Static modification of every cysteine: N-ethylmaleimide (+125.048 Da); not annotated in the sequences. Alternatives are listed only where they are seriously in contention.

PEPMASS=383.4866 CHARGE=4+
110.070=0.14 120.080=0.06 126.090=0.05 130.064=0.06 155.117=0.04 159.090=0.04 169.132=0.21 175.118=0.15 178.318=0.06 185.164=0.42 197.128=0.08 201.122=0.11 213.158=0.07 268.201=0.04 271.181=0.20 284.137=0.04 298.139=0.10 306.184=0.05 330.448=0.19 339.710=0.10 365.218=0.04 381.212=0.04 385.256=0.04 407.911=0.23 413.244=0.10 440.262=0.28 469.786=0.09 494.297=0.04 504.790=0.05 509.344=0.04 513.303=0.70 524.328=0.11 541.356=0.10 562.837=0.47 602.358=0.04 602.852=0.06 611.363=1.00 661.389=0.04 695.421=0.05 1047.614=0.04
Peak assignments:
175.118  y1
541.356  y4
271.181  y4(2+)
339.710  y5(2+)
413.244  y6(2+)
469.786  y7(2+)
513.303  y8(2+)
562.837  y9(2+)
611.363  y10(2+)
407.911  y10(3+)
306.184  y10(4+)
440.262  y11(3+)
330.448  y11(4+)
213.158  b2
524.328  y4-17
661.389  y5-17
504.790  y8-17(2+)
602.358  y10-18(2+)
602.852  y10-17(2+)
185.164  a2
169.132  internal VP-28
197.128  internal VP
201.122  internal SL
381.212  internal PPVS
494.297  internal PPVSL
110.070  imm. H
120.080  imm. F
Best candidate: LVPPVSLFHPLRR [firm]
Modifications: none
Elemental formula: C73H119N21O15
Calculated mass: 1529.9195 Da
Error: -1.4 ppm
Measured neutral mass: 1529.917 Da
Residues whose order the peaks leave open: L1-V2, P10-R12

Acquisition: Species listed for the study: Yarrowia lipolytica and Rhodotorula toruloides. Sample details: strain: IFO0880; material: cells; method: label-free data-dependent acquisition, Orbitrap Fusion Lumos. Cleavage enzyme: trypsin. The method of fragmentation was HCD.